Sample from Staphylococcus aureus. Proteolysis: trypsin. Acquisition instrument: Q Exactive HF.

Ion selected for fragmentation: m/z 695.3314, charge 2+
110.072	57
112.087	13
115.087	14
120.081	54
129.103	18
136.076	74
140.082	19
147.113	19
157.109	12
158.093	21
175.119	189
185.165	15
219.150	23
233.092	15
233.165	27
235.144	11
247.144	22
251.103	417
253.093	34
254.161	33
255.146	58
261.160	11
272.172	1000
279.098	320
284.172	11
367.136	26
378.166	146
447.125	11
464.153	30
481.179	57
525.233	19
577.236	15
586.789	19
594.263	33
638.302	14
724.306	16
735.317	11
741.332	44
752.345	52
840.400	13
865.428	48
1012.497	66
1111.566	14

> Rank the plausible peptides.
- DYVFINNHDPR | 0.99

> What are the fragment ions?
  110.072 immonium H
  112.087 immonium R-NH3
  120.081 immonium F
  136.076 immonium Y
  157.109 y1-H2O
  158.093 y1-NH3
  175.119 y1
  219.150 internal-VF-CO
  233.165 internal-FI-CO
  247.144 internal-VF
  251.103 a2
  253.093 internal-HD
  254.161 y2-H2O
  255.146 y2-NH3
  261.160 internal-FI
  272.172 y2
  279.098 b2
  367.136 internal-NHD
  378.166 b3
  481.179 internal-NNHD
  525.233 b4
  638.302 y5
  735.317 y6-NH3
  752.345 y6
  865.428 y7
  1012.497 y8
  1111.566 y9

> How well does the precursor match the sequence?
The mass error is +0.7 ppm, as the calculated m/z is 695.3309.

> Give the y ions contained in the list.
y1, y2, y5, y6, y7, y8 and y9.

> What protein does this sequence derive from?
Phosphatase (CNH36_04850, A0AAU8WNA1), residues 112 to 122 (shared; other genes: 3).